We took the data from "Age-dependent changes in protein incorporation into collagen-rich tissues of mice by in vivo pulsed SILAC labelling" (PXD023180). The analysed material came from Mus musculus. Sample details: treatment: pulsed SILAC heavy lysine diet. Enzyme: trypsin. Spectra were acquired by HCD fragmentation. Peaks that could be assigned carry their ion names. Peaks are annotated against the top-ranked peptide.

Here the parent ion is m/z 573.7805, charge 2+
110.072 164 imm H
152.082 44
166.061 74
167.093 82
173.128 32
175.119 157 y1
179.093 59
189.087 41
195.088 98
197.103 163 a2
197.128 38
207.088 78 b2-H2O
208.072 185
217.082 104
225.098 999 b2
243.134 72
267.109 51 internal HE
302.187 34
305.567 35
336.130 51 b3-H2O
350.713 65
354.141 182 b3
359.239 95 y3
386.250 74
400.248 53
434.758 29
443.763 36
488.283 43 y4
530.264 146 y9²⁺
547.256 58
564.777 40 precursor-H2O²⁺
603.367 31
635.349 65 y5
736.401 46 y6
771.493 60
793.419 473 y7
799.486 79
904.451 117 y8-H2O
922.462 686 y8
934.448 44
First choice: SHEGTFEAIR (0.99)
Modified residues: none
Formula: C49H75N15O17
Precursor mass error: -0.1 ppm
Protein: Collagen alpha-2(VI) chain (Col6a2, Q02788)
Peptide ends: one end was not made by the enzyme